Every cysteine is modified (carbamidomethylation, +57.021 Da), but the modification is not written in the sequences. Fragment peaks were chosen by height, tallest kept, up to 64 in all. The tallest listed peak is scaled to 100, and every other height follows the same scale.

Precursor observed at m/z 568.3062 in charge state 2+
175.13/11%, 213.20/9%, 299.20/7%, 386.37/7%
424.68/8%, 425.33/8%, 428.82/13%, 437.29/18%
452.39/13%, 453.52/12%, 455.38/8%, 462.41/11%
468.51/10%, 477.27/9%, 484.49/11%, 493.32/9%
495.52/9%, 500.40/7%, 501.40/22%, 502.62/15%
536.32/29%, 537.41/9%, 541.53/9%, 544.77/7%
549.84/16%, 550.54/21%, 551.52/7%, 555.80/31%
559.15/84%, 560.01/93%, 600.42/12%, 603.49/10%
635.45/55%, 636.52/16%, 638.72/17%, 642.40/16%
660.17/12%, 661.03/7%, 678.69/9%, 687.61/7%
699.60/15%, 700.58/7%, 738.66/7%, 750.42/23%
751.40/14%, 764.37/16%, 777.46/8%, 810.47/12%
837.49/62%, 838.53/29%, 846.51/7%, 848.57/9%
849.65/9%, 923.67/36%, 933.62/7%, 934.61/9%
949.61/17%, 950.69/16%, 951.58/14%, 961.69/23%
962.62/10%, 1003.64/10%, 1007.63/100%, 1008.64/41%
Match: KGISDVVFDR
Match confidence: 0.99
Modified residues: none; Chemical formula: C50H82N14O16; Calculated monoisotopic mass: 1134.6033 Da; Matched intensity: 51%; Backbone bonds with an ion: 8 of 9; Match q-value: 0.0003; Protein: Large ribosomal subunit protein uL18 (rplR, P46899); Organism: Bacillus subtilis; Order not shown by the fragments: G2-I3
Identified fragments: 175.13 is y1+ | 299.20 is b3+ | 386.37 is b4+ | 437.29 is y3+ | 501.40 is b5+ | 536.32 is y4+ | 537.41 is y4+ 13C | 559.15 is precursor-H2O++ | 600.42 is b6+ | 635.45 is y5+ | 636.52 is y5+ 13C | 699.60 is b7+ | 700.58 is b7+ 13C | 750.42 is y6+ | 751.40 is y6+ 13C | 837.49 is y7+ | 838.53 is y7+ 13C | 846.51 is b8+ | 961.69 is b9+ | 962.62 is b9+ 13C | 1007.63 is y9+ | 1008.64 is y9+ 13C

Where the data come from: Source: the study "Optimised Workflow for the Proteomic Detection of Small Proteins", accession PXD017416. Source organism: Bacillus subtilis subsp. subtilis str. 168. Recorded for this sample: strain: 168 trp+; material: cells (intracellular proteins); extract: Arg-C digest; method: LTQ Orbitrap Elite, CID. Spectra were acquired by CID fragmentation. Fragment tolerance: 0.5 m/z.